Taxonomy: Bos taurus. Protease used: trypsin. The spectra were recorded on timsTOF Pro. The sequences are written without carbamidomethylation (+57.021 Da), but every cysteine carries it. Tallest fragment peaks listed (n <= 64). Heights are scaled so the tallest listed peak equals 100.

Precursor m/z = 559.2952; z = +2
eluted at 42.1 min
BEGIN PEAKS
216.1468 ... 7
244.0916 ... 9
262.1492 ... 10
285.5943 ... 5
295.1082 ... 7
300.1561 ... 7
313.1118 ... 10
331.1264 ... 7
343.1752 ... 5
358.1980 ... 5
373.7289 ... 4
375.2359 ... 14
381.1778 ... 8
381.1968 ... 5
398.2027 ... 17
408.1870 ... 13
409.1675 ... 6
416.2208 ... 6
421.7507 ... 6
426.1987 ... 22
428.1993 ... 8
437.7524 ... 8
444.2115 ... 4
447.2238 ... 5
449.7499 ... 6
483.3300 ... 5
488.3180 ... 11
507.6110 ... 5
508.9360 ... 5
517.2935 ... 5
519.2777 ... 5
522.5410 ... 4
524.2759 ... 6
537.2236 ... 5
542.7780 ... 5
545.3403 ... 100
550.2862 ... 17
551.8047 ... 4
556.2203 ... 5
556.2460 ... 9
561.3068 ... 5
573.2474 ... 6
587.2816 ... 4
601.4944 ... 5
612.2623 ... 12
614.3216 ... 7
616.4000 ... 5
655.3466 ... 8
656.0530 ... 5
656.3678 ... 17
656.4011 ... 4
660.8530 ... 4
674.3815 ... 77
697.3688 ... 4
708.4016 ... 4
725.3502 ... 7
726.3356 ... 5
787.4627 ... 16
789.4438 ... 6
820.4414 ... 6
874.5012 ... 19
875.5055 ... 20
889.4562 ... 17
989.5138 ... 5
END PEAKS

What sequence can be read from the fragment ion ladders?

Neutral mass 1116.576 Da (precursor m/z 559.2952, 2+).

The y series goes from the C-terminus, and its starting value is water plus a proton (19.018):
y2 262.1492: +243.1314 = maybe D + K, or R + S; order not shown
y3 375.2359: +113.0867 = L/I
y4 488.3180: +113.0821 = L/I
y5 545.3403: +57.0223 = G
y6 674.3815: +129.0412 = E
y7 787.4627: +113.0812 = L/I
y8 874.5012: +87.0385 = S
Difference between MH+ and the last y ion: 243.08 = maybe D + Q, or E + N, or G + W; order not shown

Reading from the N-terminal end, the b series starts at a proton (1.007):
b2 244.0916: +243.0843 = maybe D + Q, or E + N, or G + W; order not shown
b3 331.1264: +87.0348 = S
b4 444.2115: +113.0851 = L/I
b5 573.2474: +129.0359 = E

These steps get as far as [243.0843]SLEGLL[243.1314], leaving the gaps open. Any L could be I.

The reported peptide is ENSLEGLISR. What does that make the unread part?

- EN: calculated 243.086, observed 243.0843
- SR: calculated 243.133, observed 243.1314
Its calculated mass is 1116.578 Da, and the precursor gives 1116.576.

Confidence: 99%
Ion assignments: 545.3403 is y5, 674.3815 is y6, 426.1987 is b4-18, 875.5055 is y8+i, 874.5012 is y8, 656.3678 is y6-18, 550.2862 is precursor-18(2+), 787.4627 is y7, 375.2359 is y3, 612.2623 is b6-18, 488.3180 is y4, 262.1492 is y2, 313.1118 is b3-18, 244.0916 is b2, 437.7524 is y8(2+), 725.3502 is b7-18, 331.1264 is b3, 300.1561 is internal LEG, 573.2474 is b5, 556.2203 is b5-17, 726.3356 is b7-17, 444.2115 is b4